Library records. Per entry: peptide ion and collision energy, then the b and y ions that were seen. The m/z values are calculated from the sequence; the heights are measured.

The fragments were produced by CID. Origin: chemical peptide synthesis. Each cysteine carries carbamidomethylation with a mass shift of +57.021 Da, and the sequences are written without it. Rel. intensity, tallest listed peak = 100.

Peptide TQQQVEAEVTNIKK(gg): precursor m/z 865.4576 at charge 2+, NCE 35
261.156  12 = y1
358.172  7 = b3
389.251  47 = y2
486.231  14 = b4
502.335  28 = y3
508.790  2 = y8(2+)
573.312  6 = y9(2+)
585.299  21 = b5
616.378  36 = y4
686.875  5 = y11(2+)
714.342  15 = b6
717.425  100 = y5
735.383  24 = b13(2+)
750.904  41 = y12(2+)
785.379  40 = b7
814.934  7 = y13(2+)
816.494  58 = y6
914.421  17 = b8
945.536  46 = y7
1013.490  29 = b9
1016.573  47 = y8
1114.537  12 = b10
1145.616  90 = y9
1228.580  7 = b11
1244.684  39 = y10
1341.664  47 = b12
1372.743  18 = y11
1469.759  7 = b13
1500.802  7 = y12

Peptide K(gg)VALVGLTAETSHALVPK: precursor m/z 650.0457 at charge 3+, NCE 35
244.166  29 = y2
332.711  1 = y6(2+)
341.716  2 = b6(2+)
342.214  16 = b2
343.234  9 = y3
376.227  1 = y7(2+)
398.258  2 = b7(2+)
413.251  11 = b3
426.751  5 = y8(2+)
448.782  4 = b8(2+)
456.318  3 = y4
484.300  2 = b9(2+)
491.272  3 = y9(2+)
526.335  14 = b4
527.355  9 = y5
548.822  2 = b10(2+)
577.314  11 = y11(2+)
599.346  3 = b11(2+)
625.403  19 = b5
633.856  6 = y12(2+)
662.367  13 = y13(2+)
664.414  6 = y6
682.425  7 = b6
711.901  20 = y14(2+)
746.910  7 = b14(2+)
751.446  11 = y7
768.443  34 = y15(2+)
795.509  15 = b7
803.452  100 = b15(2+)
852.494  62 = y8
853.496  61 = y17(2+)
896.556  5 = b8
901.512  2 = b17(2+)
967.594  2 = b9
981.536  12 = y9
1052.573  8 = y10
1096.636  3 = b10
1153.621  5 = y11
1323.727  1 = y13

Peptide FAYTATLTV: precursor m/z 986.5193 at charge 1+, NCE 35
433.266  2 = y4
504.303  5 = y5
554.261  12 = b5
605.350  12 = y6
655.309  21 = b6
768.393  100 = b7
869.440  64 = b8